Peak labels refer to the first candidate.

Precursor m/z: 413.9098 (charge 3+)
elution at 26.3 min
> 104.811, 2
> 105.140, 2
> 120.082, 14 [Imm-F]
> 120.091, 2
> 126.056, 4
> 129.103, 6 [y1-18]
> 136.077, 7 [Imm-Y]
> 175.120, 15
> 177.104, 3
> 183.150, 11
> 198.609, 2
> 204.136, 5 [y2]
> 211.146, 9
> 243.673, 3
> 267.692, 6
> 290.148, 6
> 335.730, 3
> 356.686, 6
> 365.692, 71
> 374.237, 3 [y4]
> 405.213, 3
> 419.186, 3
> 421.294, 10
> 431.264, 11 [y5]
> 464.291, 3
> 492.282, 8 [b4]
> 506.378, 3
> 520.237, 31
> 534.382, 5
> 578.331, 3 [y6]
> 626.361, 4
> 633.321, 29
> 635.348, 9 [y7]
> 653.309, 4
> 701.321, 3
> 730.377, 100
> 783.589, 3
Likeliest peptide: KLSYIGFGGLGK (90%)
Mods: none | Chemical formula: C59H94N14O15 | Calculated mass: 1238.7023 Da | Mass error: +4.2 ppm | Source protein: 3-beta hydroxysteroid dehydrogenase (C3Y92_03595, A0A4P6HIW9) | Residues: 228-239 | Stretches of unproven order: K1-Y4, G9-L10, G11-K12

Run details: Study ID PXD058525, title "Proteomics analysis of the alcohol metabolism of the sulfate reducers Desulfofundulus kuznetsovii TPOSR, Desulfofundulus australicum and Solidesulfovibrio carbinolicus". The sample: material: cells; genotype: wild type; treatment: electron donor: ethanol; dose: 20 mM; medium: sulfate basal medium with cobalt and vitamin B12; time: mid-exponential phase. The proteins had been digested by trypsin. Instrument: Orbitrap Exploris 480, HCD.